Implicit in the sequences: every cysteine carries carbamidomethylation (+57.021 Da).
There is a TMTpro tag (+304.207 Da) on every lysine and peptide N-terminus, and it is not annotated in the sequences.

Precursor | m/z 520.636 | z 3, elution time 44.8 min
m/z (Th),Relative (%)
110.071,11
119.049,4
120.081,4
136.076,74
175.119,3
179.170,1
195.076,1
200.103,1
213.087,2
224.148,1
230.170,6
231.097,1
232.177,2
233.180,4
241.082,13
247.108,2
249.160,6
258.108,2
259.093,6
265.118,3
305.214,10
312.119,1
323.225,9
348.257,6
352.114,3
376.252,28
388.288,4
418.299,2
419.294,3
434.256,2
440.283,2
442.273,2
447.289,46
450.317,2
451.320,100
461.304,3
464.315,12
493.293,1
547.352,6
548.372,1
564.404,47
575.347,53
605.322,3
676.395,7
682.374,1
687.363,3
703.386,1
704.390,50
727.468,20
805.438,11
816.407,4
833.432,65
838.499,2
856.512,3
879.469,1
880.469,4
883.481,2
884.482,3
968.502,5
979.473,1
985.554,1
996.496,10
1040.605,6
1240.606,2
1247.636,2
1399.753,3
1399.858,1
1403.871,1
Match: AAQEEYIK
ID confidence: near certain
Also possible: none found
PTMs: only the fixed ones
Formula: C58[13C]14H116N12[15N]4O21
Calculated mass: 1558.8852 Da
Intensity explained: 82%
Bond coverage: 7 of 7
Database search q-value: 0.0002
Order taken from the database: none
Assignments: 136.076 = Imm-Y, 200.103 = internal-AQ, 231.097 = internal-EE-CO, 241.082 = internal-EE-H2O, 258.108 = internal-QE, 259.093 = internal-EE, 305.214 = whole tag, 348.257 = a_1, 376.252 = b_1, 419.294 = a_2, 447.289 = b_2, 451.320 = y_1, 547.352 = a_3, 564.404 = y_2, 575.347 = b_3, 676.395 = a_4, 687.363 = b_4-NH3, 704.390 = b_4, 727.468 = y_3, 805.438 = a_5, 816.407 = b_5-NH3, 833.432 = b_5, 838.499 = y_4-H2O, 856.512 = y_4, 968.502 = a_6, 979.473 = b_6-NH3, 985.554 = y_5, 996.496 = b_6

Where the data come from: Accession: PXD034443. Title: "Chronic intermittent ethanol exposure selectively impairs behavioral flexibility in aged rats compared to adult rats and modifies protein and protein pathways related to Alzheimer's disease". organism=Rattus norvegicus. Conditions of this sample: material: hippocampus; time: aged (70 weeks old at start); tmt mix: ethanol gavage and water gavage rats; fraction: 1. Digestion enzyme: trypsin. Measured on Q Exactive HF.